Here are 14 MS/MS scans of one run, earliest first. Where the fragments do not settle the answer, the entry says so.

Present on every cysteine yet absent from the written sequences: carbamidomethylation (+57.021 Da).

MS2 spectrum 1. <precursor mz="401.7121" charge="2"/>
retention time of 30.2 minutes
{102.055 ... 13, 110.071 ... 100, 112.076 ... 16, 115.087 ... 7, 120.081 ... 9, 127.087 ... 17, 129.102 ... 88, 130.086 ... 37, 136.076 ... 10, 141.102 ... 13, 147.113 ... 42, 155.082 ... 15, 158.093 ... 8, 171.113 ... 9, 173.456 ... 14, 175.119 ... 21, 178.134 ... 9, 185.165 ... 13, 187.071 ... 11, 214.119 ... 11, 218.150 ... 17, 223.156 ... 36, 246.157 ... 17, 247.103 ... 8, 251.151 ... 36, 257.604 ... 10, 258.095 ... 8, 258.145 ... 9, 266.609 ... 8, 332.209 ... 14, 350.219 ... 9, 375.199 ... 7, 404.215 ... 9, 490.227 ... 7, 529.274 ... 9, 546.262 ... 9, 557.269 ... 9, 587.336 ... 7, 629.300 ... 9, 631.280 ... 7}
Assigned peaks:
- 175.119: y_1 +R
- 246.157: y_2 +A
- 375.199: y_3 +E
- 490.227: y_4 +D
- 557.269: b_5
- 158.093: y_1-NH3
- 629.300: y_5-NH3
- 129.102: a_2
- 529.274: a_5
- 102.055: Imm-E
Top candidate: GVRDEAR
P(correct): 70%

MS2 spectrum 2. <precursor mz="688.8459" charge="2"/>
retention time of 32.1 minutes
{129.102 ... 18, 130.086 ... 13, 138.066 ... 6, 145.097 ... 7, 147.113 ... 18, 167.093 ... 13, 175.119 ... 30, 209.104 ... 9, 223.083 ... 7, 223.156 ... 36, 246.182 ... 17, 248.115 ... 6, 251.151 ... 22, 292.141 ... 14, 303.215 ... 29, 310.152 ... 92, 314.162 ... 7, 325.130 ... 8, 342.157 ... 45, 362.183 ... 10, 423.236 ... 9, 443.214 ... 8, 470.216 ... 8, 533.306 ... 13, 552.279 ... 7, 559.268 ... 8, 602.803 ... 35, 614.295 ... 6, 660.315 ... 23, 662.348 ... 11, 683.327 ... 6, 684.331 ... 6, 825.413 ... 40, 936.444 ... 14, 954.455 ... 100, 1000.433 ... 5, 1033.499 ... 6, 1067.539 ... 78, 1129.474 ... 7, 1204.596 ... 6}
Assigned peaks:
- 175.119: y_1 +R
- 303.215: y_2 +K
- 533.306: y_4 +TE
- 662.348: y_5 +E
- 825.413: y_6 +Y
- 954.455: y_7 +E
- 1067.539: y_8 +I
- 1204.596: y_9 +H
- 602.803: y_9 2+
- 310.152: b_3 +TAH
- 423.236: b_4 +I
- 552.279: b_5 +E
- 936.444: y_7-H2O
- 292.141: b_3-H2O
- 145.097: a_2
- 209.104: int. AH
- 223.156: int. HI-CO
- 251.151: int. HI
Top candidate: TAHIEYETEKR
P(correct): 99%
Chemical formula: C59H93N17O21 | Calculated monoisotopic mass: 1375.6732 Da | Precursor mass error: +2.9 ppm | Share of listed intensity explained: 69%

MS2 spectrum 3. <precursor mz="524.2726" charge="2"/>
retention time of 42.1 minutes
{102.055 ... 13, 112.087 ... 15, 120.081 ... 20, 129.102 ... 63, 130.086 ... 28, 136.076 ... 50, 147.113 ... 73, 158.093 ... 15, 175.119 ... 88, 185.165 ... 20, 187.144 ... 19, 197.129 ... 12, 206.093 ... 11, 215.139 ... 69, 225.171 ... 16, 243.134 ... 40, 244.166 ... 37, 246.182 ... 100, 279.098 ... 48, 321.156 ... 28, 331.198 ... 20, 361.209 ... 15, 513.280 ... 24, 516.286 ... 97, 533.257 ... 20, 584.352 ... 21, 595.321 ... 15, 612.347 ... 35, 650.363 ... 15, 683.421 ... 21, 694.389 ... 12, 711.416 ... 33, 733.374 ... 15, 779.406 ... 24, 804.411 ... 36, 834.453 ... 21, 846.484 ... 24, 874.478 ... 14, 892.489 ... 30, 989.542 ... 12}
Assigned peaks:
- 147.113: y_1 +K
- 244.166: y_2 +P
- 331.198: y_3 +S
- 533.257: y_5 +SD
- 733.374: y_7 +SI
- 804.411: y_8 +A
- 243.134: b_2 +LE
- 129.102: y_1-H2O
- 130.086: y_1-NH3
- 215.139: a_2
- 102.055: Imm-E
Top candidate: LEASISDSPK selected as M+1
P(correct): 99%
Chemical formula: C44H75N11O18 | Calculated monoisotopic mass: 1045.5292 Da | Share of listed intensity explained: 33%

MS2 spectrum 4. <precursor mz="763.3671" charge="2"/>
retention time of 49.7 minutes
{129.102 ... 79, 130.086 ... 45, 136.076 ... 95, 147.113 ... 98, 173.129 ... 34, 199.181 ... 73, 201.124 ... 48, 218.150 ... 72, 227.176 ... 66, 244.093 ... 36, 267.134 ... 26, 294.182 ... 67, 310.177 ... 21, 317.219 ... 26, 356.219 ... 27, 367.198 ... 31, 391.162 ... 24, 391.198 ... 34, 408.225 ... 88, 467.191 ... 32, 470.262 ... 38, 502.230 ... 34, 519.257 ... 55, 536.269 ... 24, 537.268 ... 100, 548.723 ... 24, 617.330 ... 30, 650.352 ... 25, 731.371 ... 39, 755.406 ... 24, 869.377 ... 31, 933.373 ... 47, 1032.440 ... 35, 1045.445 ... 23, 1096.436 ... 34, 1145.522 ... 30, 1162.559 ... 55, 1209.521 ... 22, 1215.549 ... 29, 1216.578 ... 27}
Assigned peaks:
- 147.113: y_1 +K
- 218.150: y_2 +A
- 317.219: y_3 +V
- 933.373: b_8
- 467.191: b_8 2+
- 1096.436: b_9 +Y
- 548.723: b_9 2+
- 1209.521: b_10 +L
- 129.102: y_1-H2O
- 130.086: y_1-NH3
- 201.124: y_2-NH3
- 869.377: b_8-CH4SO
- 1032.440: b_9-CH4SO
- 1145.522: b_10-CH4SO
- 731.371: p-CH4SO 2+
- 244.093: int. N[+0.9840]GA
- 136.076: Imm-Y
Top candidate: QM[+15.9949]REN[+0.9840]GAEYLVAK
P(correct): 75%

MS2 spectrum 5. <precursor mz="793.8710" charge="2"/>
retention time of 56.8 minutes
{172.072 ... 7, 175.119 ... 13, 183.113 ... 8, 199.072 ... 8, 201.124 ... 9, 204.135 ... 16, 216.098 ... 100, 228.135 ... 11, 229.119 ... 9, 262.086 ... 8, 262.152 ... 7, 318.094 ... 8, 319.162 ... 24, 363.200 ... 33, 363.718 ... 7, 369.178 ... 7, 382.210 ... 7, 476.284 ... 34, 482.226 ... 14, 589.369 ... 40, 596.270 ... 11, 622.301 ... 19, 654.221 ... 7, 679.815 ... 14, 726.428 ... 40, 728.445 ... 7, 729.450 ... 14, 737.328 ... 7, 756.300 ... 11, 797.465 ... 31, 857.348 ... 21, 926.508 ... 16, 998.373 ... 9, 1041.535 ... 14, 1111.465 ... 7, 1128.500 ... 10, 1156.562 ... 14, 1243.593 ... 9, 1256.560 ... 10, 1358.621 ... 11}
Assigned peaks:
- 175.119: y_1 +R
- 262.152: y_2 +S
- 363.200: y_3 +T
- 476.284: y_4 +I
- 589.369: y_5 +L
- 726.428: y_6 +H
- 797.465: y_7 +A
- 926.508: y_8 +E
- 1041.535: y_9 +D
- 1156.562: y_10 +D
- 1243.593: y_11 +S
- 622.301: y_11 2+
- 1358.621: y_12 +N[+0.9840]
- 679.815: y_12 2+
- 737.328: y_13 2+ +D
- 229.119: b_2 +LD
- 998.373: b_9
- 1111.465: b_10 +L
- 201.124: a_2
- 318.094: int. DN[+0.9840]S
Top candidate: LDN[+0.9840]SDDEAHLITSR
P(correct): 99%
Chemical formula: C64H103N19O28 | Calculated monoisotopic mass: 1585.7220 Da | Precursor mass error: +3.4 ppm | Share of listed intensity explained: 53%

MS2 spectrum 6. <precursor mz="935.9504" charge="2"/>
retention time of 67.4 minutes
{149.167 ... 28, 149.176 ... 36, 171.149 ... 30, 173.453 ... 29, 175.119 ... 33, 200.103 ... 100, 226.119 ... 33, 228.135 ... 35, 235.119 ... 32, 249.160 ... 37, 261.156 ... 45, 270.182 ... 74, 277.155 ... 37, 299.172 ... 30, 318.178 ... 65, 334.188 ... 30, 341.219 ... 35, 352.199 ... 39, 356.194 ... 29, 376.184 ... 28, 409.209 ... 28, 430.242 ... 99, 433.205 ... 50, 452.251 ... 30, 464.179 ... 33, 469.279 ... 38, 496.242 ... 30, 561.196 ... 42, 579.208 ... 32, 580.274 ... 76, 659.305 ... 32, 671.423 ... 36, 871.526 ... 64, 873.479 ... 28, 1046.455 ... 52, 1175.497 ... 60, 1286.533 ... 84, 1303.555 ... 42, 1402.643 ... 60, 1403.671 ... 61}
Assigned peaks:
- 261.156: y_2 +NK
- 318.178: y_3 +G
- 433.205: y_4 +D
- 580.274: y_5 +F
- 1046.455: y_10
- 1175.497: y_11 +E
- 1303.555: y_12 +Q
- 270.182: b_3 +VGI
- 341.219: b_4 +A
- 469.279: b_5 +Q
- 1286.533: y_12-NH3
- 452.251: b_5-NH3
- 299.172: int. AQV
- 356.194: int. QVQ
Top candidate: VGIAQVQEN[-17.0265]GPSQFDGNK
P(correct): 60%
Not ruled out: VGIAQVQENGPSQ[-17.0265]FDGNK (15%)
The site of the modification is ambiguous.

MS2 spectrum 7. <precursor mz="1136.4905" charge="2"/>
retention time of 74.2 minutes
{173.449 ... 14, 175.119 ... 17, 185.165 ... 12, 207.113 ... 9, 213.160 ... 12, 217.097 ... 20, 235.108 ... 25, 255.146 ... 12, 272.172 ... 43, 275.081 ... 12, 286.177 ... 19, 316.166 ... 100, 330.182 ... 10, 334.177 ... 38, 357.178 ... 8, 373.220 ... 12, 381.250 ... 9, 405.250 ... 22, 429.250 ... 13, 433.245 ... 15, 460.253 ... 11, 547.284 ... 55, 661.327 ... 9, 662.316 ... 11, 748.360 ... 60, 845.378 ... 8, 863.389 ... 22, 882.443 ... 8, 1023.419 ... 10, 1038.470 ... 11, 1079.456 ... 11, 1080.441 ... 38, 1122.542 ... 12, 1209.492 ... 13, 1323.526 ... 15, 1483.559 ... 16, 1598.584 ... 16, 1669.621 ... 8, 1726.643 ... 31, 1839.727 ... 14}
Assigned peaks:
- 175.119: y_1 +R
- 272.172: y_2 +P
- 373.220: y_3 +T
- 460.253: y_4 +S
- 547.284: y_5 +S
- 661.327: y_6 +N
- 748.360: y_7 +S
- 863.389: y_8 +N[+0.9840]
- 1023.419: y_9 +C
- 1080.441: y_10 +G
- 1209.492: y_11 +E
- 1323.526: y_12 +N
- 1483.559: y_13 +C
- 1598.584: y_14 +D
- 1669.621: y_15 +A
- 1726.643: y_16 +G
- 1839.727: y_17 +L
- 235.108: b_2 +FS
- 334.177: b_3 +V
- 433.245: b_4 +V
- 255.146: y_2-NH3
- 845.378: y_8-H2O
- 217.097: b_2-H2O
- 316.166: b_3-H2O
- 207.113: a_2
- 405.250: a_4
- 185.165: int. VL-CO
- 213.160: int. VL
- 275.081: int. CN
- 286.177: int. SVV
- 357.178: int. LGAD
Top candidate: FSVVLGADCNEGCN[+0.9840]SNSSTPR
P(correct): 95%
Chemical formula: C90H142N28O37S2 | Calculated monoisotopic mass: 2270.9532 Da | Precursor mass error: +5.8 ppm | Share of listed intensity explained: 88%

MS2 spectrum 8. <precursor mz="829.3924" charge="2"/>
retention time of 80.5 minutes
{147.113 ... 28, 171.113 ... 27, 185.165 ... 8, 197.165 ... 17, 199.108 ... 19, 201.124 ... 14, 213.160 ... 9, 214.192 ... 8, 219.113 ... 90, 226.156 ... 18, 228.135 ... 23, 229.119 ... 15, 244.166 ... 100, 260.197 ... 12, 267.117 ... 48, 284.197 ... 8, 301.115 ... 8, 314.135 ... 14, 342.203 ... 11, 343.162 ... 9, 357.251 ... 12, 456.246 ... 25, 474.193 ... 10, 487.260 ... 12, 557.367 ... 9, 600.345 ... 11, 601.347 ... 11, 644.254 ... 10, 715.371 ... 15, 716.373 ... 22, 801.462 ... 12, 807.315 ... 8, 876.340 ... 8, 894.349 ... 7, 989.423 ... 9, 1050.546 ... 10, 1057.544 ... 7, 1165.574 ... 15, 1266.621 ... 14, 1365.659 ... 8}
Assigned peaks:
- 147.113: y_1 +K
- 244.166: y_2 +P
- 357.251: y_3 +L
- 557.367: y_5 +SL
- 1050.546: y_9
- 1165.574: y_10 +N[+0.9840]
- 1266.621: y_11 +T
- 226.156: y_2-H2O
- 267.117: a_2
- 314.135: int. PTN[+0.9840]
- 644.254: int. PTN[+0.9840]SEN
Top candidate: YMPTN[+0.9840]SENYSLLPK
P(correct): 95%
Chemical formula: C74H112N16O25S | Calculated monoisotopic mass: 1656.7705 Da | Precursor mass error: -0.2 ppm | Share of listed intensity explained: 39%

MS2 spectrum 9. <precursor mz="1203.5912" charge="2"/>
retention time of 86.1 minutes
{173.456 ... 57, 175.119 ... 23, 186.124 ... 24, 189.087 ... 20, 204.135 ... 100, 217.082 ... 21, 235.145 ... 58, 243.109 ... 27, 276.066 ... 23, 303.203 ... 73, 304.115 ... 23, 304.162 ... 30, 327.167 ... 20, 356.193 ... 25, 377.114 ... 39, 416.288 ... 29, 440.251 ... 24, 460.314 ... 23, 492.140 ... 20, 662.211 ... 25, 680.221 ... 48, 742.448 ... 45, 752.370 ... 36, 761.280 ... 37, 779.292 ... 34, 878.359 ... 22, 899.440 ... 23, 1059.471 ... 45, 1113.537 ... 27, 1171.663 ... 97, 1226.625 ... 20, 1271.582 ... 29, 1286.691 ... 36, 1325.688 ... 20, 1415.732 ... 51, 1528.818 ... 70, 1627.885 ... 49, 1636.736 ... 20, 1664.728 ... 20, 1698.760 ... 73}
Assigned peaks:
- 204.135: y_2 +GK
- 303.203: y_3 +V
- 416.288: y_4 +L
- 742.448: y_8
- 1171.663: y_11 +CRI
- 1286.691: y_12 +D
- 1415.732: y_13 +E
- 1528.818: y_14 +L
- 1627.885: y_15 +V
- 189.087: b_2 +TS
- 304.115: b_3 +N[+0.9840]
- 680.221: b_6 +TCD
- 779.292: b_7 +V
- 878.359: b_8 +V
- 1664.728: b_14
- 186.124: y_2-H2O
- 662.211: b_6-H2O
- 761.280: b_7-H2O
- 1636.736: a_14
- 217.082: int. N[+0.9840]T
- 276.066: int. CD
- 327.167: int. PASA
- 377.114: int. N[+0.9840]TC
- 440.251: int. PASAL
- 492.140: int. N[+0.9840]TCD
Top candidate: TSN[+0.9840]TCDVVLEDCRIPASALVGK
P(correct): 98%
Chemical formula: C99H168N28O37S2 | Calculated monoisotopic mass: 2405.1567 Da | Precursor mass error: +4.6 ppm | Share of listed intensity explained: 65%

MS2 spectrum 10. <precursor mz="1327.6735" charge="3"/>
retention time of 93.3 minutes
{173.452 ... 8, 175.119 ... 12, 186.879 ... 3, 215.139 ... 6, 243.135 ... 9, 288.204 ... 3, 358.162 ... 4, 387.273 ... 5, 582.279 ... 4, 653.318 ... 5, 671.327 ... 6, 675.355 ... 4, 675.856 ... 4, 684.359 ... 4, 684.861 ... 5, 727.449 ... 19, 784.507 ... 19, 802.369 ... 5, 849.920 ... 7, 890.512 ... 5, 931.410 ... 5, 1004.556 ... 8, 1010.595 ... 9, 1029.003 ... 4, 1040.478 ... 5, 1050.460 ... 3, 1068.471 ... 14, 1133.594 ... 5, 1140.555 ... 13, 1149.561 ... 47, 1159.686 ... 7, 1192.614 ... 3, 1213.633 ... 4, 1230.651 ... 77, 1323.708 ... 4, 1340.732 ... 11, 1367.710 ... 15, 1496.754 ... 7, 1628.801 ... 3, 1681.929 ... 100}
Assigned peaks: no assignments
Top candidate: unknown

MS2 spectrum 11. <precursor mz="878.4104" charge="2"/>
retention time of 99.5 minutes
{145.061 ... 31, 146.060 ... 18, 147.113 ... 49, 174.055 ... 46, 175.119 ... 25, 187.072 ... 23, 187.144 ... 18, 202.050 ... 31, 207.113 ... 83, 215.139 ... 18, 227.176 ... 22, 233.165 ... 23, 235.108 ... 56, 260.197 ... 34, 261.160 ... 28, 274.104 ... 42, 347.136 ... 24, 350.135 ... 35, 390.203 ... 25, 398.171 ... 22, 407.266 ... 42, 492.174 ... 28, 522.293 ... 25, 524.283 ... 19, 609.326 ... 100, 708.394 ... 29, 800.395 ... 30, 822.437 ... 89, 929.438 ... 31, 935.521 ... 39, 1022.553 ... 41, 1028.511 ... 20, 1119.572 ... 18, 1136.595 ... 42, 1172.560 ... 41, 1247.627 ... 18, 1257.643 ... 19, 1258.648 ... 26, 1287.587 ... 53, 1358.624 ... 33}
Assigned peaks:
- 175.119: y_1 +R
- 524.283: y_4 +TTF
- 800.395: y_6 +FE
- 929.438: y_7 +E
- 1028.511: y_8 +V
- 1172.560: y_10 +GS
- 1287.587: y_11 +N[+0.9840]
- 1358.624: y_12 +A
- 235.108: b_2 +SF
- 398.171: b_3 +Y
- 207.113: a_2
- 350.135: int. YAN[+0.9840]
Top candidate: SFYAN[+0.9840]GSVEFETTFR
P(correct): 90%
Chemical formula: C80H110N18O27 | Calculated monoisotopic mass: 1754.7788 Da | Precursor mass error: +15.6 ppm | Share of listed intensity explained: 32%

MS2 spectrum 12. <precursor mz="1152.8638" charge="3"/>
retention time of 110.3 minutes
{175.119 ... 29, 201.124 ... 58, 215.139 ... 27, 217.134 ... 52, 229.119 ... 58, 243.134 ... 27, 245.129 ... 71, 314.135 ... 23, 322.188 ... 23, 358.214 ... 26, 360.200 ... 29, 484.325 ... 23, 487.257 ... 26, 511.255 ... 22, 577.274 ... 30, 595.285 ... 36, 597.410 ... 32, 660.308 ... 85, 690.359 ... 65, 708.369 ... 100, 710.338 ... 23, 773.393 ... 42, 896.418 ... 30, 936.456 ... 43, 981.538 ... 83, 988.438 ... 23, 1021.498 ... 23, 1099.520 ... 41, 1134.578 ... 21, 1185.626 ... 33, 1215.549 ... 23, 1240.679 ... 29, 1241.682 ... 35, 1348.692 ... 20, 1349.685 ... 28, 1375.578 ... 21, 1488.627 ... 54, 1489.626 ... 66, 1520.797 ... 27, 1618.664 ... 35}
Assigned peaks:
- 322.188: b_3 +ALH
- 595.285: b_6 +GDT
- 708.369: b_7 +I
- 1021.498: b_10 +PDT
- 511.255: b_10 2+
- 1134.578: b_11 +L
- 1349.685: b_13 +TN
- 710.338: y_6-CH4SO
- 896.418: y_7-CH4SO
- 577.274: b_6-H2O
- 690.359: b_7-H2O
- 314.135: int. PDT
Top candidate: ALHGDTIPDTLTNLAEAVAGEN[+0.9840]YEWTDM[+15.9949]YTK
P(correct): 45%
Not ruled out: ALHGDTIPDTLTNLAEAVAGENYEWTDM[+15.9949]YTK selected as M+1 (5%); ALHGDTIPDTLTN[+0.9840]LAEAVAGENYEWTDM[+15.9949]YTK (5%)
Either deamidation, or the instrument picked a heavier isotope.

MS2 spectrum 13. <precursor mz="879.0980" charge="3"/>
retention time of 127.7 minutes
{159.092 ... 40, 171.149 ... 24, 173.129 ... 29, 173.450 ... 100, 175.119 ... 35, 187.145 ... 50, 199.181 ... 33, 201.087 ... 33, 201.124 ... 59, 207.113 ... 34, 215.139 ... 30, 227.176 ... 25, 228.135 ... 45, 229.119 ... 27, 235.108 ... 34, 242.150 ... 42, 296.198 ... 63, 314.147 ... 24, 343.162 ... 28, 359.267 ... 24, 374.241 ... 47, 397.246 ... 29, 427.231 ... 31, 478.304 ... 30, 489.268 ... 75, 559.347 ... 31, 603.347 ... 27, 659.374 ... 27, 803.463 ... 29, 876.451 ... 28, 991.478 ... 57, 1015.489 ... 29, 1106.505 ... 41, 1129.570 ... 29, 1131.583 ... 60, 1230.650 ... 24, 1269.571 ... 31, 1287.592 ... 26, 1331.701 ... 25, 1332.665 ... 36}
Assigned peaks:
- 359.267: y_3 +LVK
- 559.347: y_5 +AE
- 876.451: y_8 +GEM
- 991.478: y_9 +N[+0.9840]
- 1106.505: y_10 +D
- 1269.571: y_11 +Y
- 314.147: b_4
- 427.231: b_5 +I
- 343.162: int. IND
- 159.092: Imm-W
Top candidate: AGANIINDIWGLQYDN[+0.9840]GEMAELVK
P(correct): 90%
Chemical formula: C116H179N29O39S | Calculated monoisotopic mass: 2634.2636 Da | Precursor mass error: +3.3 ppm | Share of listed intensity explained: 22%

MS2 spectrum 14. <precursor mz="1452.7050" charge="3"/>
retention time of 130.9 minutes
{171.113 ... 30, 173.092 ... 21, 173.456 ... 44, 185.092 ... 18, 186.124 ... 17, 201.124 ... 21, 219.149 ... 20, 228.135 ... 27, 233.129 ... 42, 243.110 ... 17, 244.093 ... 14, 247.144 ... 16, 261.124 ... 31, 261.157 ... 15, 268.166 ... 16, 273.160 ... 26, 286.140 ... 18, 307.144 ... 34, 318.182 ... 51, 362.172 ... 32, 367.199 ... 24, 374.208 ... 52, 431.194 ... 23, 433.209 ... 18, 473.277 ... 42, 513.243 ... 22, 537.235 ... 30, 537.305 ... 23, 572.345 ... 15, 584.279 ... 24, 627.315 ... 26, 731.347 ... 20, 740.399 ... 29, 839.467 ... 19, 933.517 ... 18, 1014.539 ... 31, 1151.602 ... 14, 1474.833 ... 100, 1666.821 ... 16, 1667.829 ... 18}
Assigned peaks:
- 513.243: y_5
- 584.279: y_6 +A
- 731.347: y_7 +F
- 171.113: b_2 +VA
- 318.182: b_3 +F
Top candidate: VAFVDPSSTSGYIFPAVILM[+15.9949]DHGINVEQDITYQFAGGHDK selected as M+1
P(correct): 40%
Not ruled out: VAFVDPSSTSGYIFPAVILM[+15.9949]DHGINIDQDITYQFAGGHDK selected as M+1 (10%)
Different peptides fit this precursor.

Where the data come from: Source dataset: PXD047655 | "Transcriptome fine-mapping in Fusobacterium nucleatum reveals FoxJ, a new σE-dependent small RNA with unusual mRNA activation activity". Sampled organism(s): Fusobacterium nucleatum subsp. nucleatum ATCC 23726. The sample: strain: ATCC 23726; material: cells; genome: NZ_CP028109.1. Protein cleavage by trypsin. The fragmentation method was HCD, and the measurements were made on Orbitrap Fusion.